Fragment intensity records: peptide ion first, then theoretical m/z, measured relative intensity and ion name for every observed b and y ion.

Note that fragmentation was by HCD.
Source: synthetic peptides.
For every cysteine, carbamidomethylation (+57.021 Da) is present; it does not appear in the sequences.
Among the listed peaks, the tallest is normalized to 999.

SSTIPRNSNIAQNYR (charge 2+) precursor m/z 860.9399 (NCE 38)
175.071/89 "b2"
175.119/999 "y1"
276.119/444 "b3"
338.182/200 "y2"
389.203/89 "b4"
452.225/178 "y3"
580.284/111 "y4"
642.357/111 "b6"
651.321/533 "y5"
666.842/577 "y11++"
723.384/89 "y12++"
764.405/200 "y6"
773.908/89 "y13++"
843.432/266 "b8"
878.448/333 "y7"
957.475/466 "b9"
965.480/355 "y8"
1070.559/266 "b10"
1079.523/733 "y9"
1141.596/444 "b11"
1269.655/244 "b12"
1383.698/222 "b13"

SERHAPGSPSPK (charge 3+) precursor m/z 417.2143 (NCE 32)
147.113/170 "y1"
214.629/50 "y4++"
217.082/30 "b2"
244.166/899 "y2"
255.625/589 "b4++"
291.143/290 "b5++"
331.198/80 "y3"
335.182/779 "y7++"
339.670/50 "b6++"
368.180/100 "b7++"
370.701/10 "y8++"
373.183/430 "b3"
411.696/350 "b8++"
428.250/300 "y4"
460.223/60 "b9++"
503.739/110 "b10++"
510.242/999 "b4"
515.282/170 "y5"
517.281/20 "y10++"
572.304/609 "y6"
581.279/829 "b5"
581.802/30 "y11++"
669.357/789 "y7"
735.353/50 "b7"
740.394/40 "y8"
822.385/150 "b8"

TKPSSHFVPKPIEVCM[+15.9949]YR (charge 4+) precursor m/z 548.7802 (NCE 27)
230.150/100 "b2"
319.666/20 "b6++"
393.201/20 "b7++"
442.735/20 "b8++"
483.601/10 "b13+++"
542.252/70 "y8++"
564.618/10 "y13+++"
593.629/20 "y14+++"
622.639/20 "y15+++"
645.248/30 "y4"
654.826/70 "y10++"
654.990/999 "y16+++"
660.377/20 "b12++"
704.360/30 "y11++"
744.317/30 "y5"
777.894/40 "y12++"
873.359/30 "y6"
1083.496/20 "y8"

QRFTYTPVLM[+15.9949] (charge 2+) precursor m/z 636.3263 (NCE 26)
166.053/709 "y1"
279.137/899 "y2"
285.167/20 "b2"
399.201/30 "b6++"
447.727/110 "b7++"
475.258/460 "y4"
497.261/90 "b8++"
533.283/20 "b4"
553.803/70 "b9++"
576.306/80 "y5"
696.346/110 "b5"
797.394/549 "b6"
993.515/999 "b8"
1106.599/639 "b9"

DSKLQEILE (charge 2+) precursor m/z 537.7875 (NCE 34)
148.060/999 "y1"
203.066/30 "b2"
261.145/949 "y2"
286.656/20 "b5++"
331.161/50 "b3"
351.177/120 "b6++"
374.229/10 "y3"
407.719/20 "b7++"
444.245/120 "b4"
572.304/110 "b5"
701.346/500 "b6"
814.430/360 "b7"
872.509/20 "y7"
927.515/50 "b8"

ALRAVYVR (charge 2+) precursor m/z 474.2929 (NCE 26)
175.119/999 "y1"
185.128/110 "b2"
341.230/130 "b3"
382.232/90 "y6++"
437.251/130 "y3"
511.335/140 "b5"
536.319/170 "y4"
607.356/470 "y5"
674.398/519 "b6"
773.467/659 "b7"

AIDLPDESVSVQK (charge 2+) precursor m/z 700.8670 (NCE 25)
185.128/110 "b2"
275.171/20 "y2"
300.155/649 "b3"
374.240/10 "y3"
413.239/140 "b4"
461.272/50 "y4"
494.751/170 "y9++"
551.293/80 "y10++"
560.340/10 "y5"
647.372/30 "y6"
776.415/20 "y7"
891.442/40 "y8"
988.495/999 "y9"
1101.579/50 "y10"
1216.606/190 "y11"